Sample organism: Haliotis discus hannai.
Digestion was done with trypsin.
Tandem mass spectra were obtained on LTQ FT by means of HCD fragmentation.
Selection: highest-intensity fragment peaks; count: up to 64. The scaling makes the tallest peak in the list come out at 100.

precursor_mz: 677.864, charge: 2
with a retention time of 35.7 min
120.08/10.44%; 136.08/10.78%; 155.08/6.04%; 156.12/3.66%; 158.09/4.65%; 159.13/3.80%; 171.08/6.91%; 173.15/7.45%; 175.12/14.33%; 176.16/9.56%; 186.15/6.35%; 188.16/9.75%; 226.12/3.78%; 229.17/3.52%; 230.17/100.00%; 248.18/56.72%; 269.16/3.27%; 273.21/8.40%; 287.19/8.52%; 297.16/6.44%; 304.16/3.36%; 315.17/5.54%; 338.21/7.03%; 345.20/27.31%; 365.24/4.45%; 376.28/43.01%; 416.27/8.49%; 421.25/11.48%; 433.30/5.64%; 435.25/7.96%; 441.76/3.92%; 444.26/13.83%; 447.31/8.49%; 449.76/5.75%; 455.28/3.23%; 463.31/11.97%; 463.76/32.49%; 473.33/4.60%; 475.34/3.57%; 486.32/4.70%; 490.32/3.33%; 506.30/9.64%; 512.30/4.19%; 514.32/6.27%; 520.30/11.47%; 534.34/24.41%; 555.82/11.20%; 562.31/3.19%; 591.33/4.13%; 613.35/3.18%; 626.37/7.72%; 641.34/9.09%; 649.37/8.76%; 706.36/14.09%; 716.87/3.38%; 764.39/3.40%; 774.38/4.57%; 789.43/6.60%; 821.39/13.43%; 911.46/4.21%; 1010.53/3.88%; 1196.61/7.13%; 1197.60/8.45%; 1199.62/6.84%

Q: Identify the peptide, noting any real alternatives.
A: [TMT6plex]-DVFDN[Deamidated]GTK[TMT6plex]
ID confidence: 0.98
Also possible: nothing close

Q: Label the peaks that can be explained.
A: [(120.08, "imm F"), (230.17, "whole tag"), (345.20, "b1"), (376.28, "y1"), (416.27, "a2"), (444.26, "b2"), (534.34, "y3"), (591.33, "b3"), (649.37, "y4"), (706.36, "b4"), (764.39, "y5"), (821.39, "b5"), (911.46, "y6"), (1010.53, "y7")]

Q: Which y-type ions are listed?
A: y1, y3, y4, y5, y6 and y7.

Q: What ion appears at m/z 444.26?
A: m/z 444.26: b2, the first 2 residues (DV), charge 1+.

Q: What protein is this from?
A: non-specific serine/threonine protein kinase (S6K, A0A8F5XZH4), residues 427 to 434.